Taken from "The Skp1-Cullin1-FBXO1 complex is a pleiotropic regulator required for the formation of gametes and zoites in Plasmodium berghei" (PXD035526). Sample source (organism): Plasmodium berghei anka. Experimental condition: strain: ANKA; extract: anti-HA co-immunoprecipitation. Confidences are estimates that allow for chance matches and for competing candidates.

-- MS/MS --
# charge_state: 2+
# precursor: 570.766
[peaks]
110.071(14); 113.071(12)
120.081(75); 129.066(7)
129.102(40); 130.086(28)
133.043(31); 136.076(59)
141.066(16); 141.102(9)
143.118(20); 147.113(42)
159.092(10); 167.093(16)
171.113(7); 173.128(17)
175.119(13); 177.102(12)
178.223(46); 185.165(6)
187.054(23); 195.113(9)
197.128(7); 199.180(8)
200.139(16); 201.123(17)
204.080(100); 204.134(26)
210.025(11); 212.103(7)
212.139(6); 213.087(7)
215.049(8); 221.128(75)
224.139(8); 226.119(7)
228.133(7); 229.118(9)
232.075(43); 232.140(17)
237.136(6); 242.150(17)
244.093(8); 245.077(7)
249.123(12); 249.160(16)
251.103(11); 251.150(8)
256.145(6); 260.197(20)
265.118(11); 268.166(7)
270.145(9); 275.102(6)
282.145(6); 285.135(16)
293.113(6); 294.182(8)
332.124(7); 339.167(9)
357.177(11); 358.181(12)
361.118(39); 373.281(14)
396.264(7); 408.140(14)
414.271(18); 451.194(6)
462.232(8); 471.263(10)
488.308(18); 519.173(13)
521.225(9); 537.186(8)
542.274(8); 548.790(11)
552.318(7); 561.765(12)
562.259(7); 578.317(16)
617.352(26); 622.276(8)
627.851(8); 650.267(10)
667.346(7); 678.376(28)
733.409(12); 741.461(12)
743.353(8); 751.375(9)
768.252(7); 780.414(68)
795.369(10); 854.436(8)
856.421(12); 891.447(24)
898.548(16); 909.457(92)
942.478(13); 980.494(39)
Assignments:
mz,ion
147.113,y1 +K
260.197,y2 +L
373.281,y3 +L
488.308,y4 +D
617.352,y5 +E
780.414,y6 +Y
909.457,y7 +E
980.494,y8 +A
232.075,b2 +C[Carbamidomethyl]A
361.118,b3 +E
768.252,b6 +YED
129.102,y1-H2O
130.086,y1-NH3
891.447,y7-H2O
133.043,a1
204.080,a2
561.765,p-H2O++
408.140,int. YED
521.225,int. YEDL
537.186,int. EYED
136.076,imm Y
562.259,p-H2O++ isotope
Match: C[Carbamidomethyl]AEYEDLLK
Estimated probability: 99%
Bonds covered: 8 of 8